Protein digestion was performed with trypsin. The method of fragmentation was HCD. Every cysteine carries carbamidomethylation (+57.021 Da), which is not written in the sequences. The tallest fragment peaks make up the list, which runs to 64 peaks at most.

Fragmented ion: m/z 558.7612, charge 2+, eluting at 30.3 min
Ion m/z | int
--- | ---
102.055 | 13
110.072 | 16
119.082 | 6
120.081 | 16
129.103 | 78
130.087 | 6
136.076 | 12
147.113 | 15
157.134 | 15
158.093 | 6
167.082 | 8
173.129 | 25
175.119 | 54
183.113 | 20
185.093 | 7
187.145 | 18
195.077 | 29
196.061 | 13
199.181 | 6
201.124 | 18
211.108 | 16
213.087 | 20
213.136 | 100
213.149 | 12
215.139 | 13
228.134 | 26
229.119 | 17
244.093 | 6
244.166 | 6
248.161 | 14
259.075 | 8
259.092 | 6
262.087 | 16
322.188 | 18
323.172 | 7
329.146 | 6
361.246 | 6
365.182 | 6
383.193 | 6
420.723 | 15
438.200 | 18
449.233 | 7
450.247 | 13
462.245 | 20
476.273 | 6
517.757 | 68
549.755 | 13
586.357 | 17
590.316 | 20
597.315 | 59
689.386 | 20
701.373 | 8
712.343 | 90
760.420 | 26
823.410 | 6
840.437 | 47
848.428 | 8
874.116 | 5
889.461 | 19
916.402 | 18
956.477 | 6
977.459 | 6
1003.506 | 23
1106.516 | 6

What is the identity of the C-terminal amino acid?
The residue is arginine (R).

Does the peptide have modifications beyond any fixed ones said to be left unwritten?
Yes, namely oxidation on M2.

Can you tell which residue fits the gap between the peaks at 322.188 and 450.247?
Difference 128.059, in line with glutamine (Q) (residue mass 128.059).

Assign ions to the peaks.
175.119 = y1, 322.188 = y2, 450.247 = y3, 597.315 = y4, 712.343 = y5, 840.437 = y6, 420.723 = y6 2+, 158.093 = y1-NH3, 823.410 = y6-NH3, 213.087 = b2-CH4SO, 259.075 = b2-H2O, 102.055 = a1, 549.755 = prec-H2O 2+, 120.081 = Imm-F

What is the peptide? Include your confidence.
1. EM(+15.99)KDFQFR (confidence 0.99)
Likely also present: INEAVNDLTK/2 at m/z 558.80, with 147.113 = y1, 228.134 = b2, 248.161 = y2, 361.246 = y3, 476.273 = y4, 590.316 = y5, 689.386 = y6, 760.420 = y7, 889.461 = y8, 1003.506 = y9